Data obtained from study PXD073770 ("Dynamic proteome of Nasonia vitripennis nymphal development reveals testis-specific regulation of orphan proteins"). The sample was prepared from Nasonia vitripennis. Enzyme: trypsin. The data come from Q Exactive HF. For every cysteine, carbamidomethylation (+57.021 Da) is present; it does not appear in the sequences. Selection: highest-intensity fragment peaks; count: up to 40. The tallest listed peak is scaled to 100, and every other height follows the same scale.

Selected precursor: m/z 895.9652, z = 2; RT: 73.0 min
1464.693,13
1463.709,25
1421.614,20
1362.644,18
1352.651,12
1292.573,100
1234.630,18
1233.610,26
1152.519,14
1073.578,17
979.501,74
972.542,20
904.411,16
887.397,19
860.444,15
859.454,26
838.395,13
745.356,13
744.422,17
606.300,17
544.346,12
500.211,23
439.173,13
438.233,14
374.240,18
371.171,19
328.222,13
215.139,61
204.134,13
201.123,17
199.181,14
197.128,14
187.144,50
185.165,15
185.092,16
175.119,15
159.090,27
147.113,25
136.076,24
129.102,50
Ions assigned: 129.102 y1-H2O+ | 147.113 y1+ | 187.144 a2+ | 197.128 b2-H2O+ | 215.139 b2+ | 328.222 b3+ | 374.240 y3+ | 544.346 y5+ | 744.422 y7+ | 859.454 y8+ | 972.542 y9+ | 1073.578 y10+ | 1233.610 y11+ | 1362.644 y12+ | 1463.709 y13+
Peptide matches:
1. TLLTECTLDAEAVNLK [very strong, 99%]
PTMs: only the fixed ones
Molecular formula: C76H131N19O28S
Monoisotopic mass: 1789.9132 Da
Precursor error: +1.5 ppm
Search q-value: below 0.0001
Protein match: Ankyrin repeat and FYVE domain-containing protein 1 (100119128, A0A7M7IPU0)
Position in protein: 951-966
Stretches of unproven order: T1-L2, A10-E11, A12-V13, N14-L15